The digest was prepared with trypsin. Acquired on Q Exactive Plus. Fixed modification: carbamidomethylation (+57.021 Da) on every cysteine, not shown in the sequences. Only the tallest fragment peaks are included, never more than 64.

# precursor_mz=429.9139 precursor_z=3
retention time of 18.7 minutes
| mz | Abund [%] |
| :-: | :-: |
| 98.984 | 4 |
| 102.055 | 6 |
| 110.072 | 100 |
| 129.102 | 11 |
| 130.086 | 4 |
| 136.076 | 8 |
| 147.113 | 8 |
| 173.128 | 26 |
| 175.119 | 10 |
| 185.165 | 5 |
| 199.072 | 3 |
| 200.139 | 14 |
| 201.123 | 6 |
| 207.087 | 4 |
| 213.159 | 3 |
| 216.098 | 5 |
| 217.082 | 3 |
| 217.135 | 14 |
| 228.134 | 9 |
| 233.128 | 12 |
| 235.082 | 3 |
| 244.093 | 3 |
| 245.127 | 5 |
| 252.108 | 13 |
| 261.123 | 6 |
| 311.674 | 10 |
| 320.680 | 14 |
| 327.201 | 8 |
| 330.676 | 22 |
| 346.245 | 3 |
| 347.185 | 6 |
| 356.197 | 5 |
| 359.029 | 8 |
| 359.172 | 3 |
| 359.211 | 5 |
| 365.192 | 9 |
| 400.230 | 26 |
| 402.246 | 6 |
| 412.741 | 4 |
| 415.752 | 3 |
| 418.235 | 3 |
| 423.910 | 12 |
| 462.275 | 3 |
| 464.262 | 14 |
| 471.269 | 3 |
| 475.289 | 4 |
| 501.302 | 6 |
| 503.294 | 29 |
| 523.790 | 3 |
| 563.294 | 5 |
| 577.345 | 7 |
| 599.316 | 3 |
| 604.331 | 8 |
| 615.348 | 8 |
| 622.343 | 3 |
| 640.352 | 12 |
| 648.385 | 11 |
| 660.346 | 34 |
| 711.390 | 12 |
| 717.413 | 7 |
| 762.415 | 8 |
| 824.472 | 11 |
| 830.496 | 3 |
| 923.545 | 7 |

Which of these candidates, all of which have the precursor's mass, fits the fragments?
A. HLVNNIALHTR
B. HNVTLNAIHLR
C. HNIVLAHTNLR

C, i.e. HNIVLAHTNLR.

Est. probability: 99%
Explained peaks: imm H (110.072) | y1 (175.119) | int. IV-CO (185.165) | int. NI-CO (200.139) | int. IV (213.159) | int. TN (216.098) | int. NI (228.134) | b2-NH3 (235.082) | b2 (252.108) | y5-H2O(2+) (311.674) | y5(2+) (320.680) | int. NIV (327.201) | b3-H2O (347.185) | y6(2+) (356.197) | b3 (365.192) | y3 (402.246) | y7(2+) (412.741) | precursor-H2O(3+) (423.910) | y8(2+) (462.275) | b4 (464.262) | y4 (503.294) | b5 (577.345) | y5-H2O (622.343) | y5 (640.352) | b6 (648.385) | y6 (711.390) | y7 (824.472) | y8 (923.545)